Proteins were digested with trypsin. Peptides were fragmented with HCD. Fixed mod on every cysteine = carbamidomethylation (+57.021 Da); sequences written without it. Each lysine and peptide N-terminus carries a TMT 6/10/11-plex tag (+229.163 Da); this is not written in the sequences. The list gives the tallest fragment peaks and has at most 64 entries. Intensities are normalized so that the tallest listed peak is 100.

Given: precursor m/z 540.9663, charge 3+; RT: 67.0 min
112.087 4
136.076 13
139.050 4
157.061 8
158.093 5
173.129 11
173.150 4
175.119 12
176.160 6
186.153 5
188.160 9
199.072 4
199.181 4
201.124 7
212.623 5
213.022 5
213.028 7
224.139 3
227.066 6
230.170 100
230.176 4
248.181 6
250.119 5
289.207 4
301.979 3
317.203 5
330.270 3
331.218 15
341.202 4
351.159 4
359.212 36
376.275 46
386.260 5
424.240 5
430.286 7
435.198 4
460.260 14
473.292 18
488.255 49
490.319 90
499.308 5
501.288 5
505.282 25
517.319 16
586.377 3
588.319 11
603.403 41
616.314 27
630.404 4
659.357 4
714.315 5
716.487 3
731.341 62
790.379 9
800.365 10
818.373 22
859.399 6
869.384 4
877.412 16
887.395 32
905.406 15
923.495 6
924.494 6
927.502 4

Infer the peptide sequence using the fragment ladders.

The 3+ precursor at m/z 540.9663 corresponds to a neutral mass of 1619.877 Da.

y-ion series, C-terminus onward, starting at 19.018 (water plus a proton):
y1 376.275: +357.257 = K(+229.16)
y2 490.319: +114.044 = N
y3 603.403: +113.084 = L/I
y4 716.487: +113.084 = L/I
Gap between the last y ion and the whole peptide (MH+): 904.40 = an unread stretch

Reading from the N-terminal end, the b series starts at a proton (1.007):
b1 359.212: +358.205 = E with the terminal +229.16
b2 488.255: +129.043 = E
b3 616.314: +128.059 = Q
b4 731.341: +115.027 = D
b5 818.373: +87.032 = S
b6 905.406: +87.033 = S

The matching peptide is EEQDSSLLNK; 1619.877 Da is its calculated mass. These steps cannot tell L from I.

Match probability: 99%
Ion assignments:
ion	m/z
y1	376.28
y2	490.32
y3	603.40
y4	716.49
b1	359.21
b2	488.26
b3	616.31
b4	731.34
b5	818.37
b6	905.41
y2-NH3	473.29
y3-NH3	586.38
b4-NH3	714.32
b5-H2O	800.37
b6-H2O	887.40
a1	331.22
a2	460.26
a3	588.32
a5	790.38
a6	877.41
internal SL-CO	173.13
internal SL	201.12
intact tag	230.17